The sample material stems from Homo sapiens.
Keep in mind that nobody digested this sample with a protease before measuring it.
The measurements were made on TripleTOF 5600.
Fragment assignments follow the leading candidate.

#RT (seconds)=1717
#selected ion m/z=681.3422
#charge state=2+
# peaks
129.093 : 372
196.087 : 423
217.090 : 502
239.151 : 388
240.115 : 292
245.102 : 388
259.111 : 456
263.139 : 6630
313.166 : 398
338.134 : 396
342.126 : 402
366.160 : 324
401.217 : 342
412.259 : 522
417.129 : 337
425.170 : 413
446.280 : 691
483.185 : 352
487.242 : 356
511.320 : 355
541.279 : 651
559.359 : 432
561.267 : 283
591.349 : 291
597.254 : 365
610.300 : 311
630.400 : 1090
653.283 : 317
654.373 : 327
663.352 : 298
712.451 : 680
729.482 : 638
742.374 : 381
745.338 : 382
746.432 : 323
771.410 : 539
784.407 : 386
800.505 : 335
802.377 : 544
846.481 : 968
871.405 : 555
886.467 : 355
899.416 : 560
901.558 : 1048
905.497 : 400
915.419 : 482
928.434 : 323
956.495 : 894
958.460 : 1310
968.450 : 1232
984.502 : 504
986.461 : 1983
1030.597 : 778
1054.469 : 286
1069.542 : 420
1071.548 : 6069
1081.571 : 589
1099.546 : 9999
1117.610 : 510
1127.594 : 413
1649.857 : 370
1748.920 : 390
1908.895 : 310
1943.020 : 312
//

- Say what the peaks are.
  263.139 (y2), 417.129 (b4), 597.254 (b6-H2O), 846.481 (y8), 958.460 (a10), 968.450 (b10-H2O), 986.461 (b10), 1071.548 (a11), 1099.546 (b11), 1117.610 (y11)

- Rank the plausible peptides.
  DEDGVVRGASIPF, 0.99

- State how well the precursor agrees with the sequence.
  A theoretical m/z of 681.3384 puts the error at +5.5 ppm.

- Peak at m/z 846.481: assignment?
  The signal at m/z 846.481 corresponds to y8, namely the last 8 residues (VRGASIPF), charge 1+.

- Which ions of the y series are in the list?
  y2, y8 and y11.

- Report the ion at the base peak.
  Peak m/z 1099.546 -> b11: the first 11 residues (DEDGVVRGASI), charge 1+.